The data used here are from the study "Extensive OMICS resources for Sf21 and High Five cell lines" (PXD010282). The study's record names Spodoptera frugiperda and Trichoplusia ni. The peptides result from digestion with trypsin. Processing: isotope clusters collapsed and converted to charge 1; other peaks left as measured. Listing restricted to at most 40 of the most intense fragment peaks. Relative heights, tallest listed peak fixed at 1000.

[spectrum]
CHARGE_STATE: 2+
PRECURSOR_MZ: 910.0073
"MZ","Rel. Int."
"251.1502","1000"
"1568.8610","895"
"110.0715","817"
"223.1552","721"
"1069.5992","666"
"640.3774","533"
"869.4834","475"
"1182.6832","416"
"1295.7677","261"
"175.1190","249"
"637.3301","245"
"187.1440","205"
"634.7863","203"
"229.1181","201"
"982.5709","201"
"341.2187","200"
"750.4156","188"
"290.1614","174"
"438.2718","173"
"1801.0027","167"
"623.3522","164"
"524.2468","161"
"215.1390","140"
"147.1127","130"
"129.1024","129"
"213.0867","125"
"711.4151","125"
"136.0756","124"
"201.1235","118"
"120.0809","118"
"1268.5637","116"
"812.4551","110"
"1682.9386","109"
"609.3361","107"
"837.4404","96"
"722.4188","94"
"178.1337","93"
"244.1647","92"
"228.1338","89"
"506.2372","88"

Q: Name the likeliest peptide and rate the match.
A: HLGSELLSLGTAPPASLR
Confidence: confident, 99%

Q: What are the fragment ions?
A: 175.12 y1; 640.38 y6; 711.42 y7; 812.46 y8; 869.48 y9; 982.57 y10; 1069.60 y11; 1182.68 y12; 1295.77 y13; 1568.86 y16; 251.15 b2; 524.25 b5; 637.33 b6; 750.42 b7; 837.44 b8; 623.35 y6-NH3; 290.16 b3-H2O; 506.24 b5-H2O; 223.16 a2; 609.34 a6; 722.42 a7; 201.12 int LS; 110.07 immonium H

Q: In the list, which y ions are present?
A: y1, y6, y7, y8, y9, y10, y11, y12, y13 and y16.